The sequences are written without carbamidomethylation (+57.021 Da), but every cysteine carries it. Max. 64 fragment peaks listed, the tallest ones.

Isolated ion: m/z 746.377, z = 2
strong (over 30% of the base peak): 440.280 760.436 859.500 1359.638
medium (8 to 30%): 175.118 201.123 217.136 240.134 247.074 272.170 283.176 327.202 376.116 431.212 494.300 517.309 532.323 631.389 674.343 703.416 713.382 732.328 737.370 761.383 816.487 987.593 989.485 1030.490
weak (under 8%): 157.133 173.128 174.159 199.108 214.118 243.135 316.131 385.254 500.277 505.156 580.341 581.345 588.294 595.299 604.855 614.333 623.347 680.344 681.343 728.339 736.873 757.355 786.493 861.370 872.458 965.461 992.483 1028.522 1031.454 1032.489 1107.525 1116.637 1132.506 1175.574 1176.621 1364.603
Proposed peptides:
#1 MDEEKVEVFLPR, 0.99
Modified residues: none | Theoretical neutral mass: 1490.7439 Da | Explained intensity: 33% | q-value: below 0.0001 | Measured neutral mass: 1490.739 Da | Order taken from the database: M1-D2
Annotated peaks: y1 (175.118), y2 (272.170), y3 (385.254), y4 (532.323), y5 (631.389), y6 (760.436), y7 (859.500), y8 (987.593), y8(2+) (494.300), y9 (1116.637), y10(2+) (623.347), b2 (247.074), b3 (376.116), b4 (505.156), b6 (732.328), b7 (861.370), y10-18(2+) (614.333), precursor-18(2+) (737.370)

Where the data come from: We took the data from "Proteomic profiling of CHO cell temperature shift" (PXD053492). Species of origin: Cricetulus griseus. Sample conditions: strain: CHO-K1 (monoclonal antibody producing); material: cells; medium: SFM-II; treatment: 37 °C (no shift). Proteins were proteolysed with trypsin. Instrument and fragmentation method: Orbitrap Eclipse, HCD.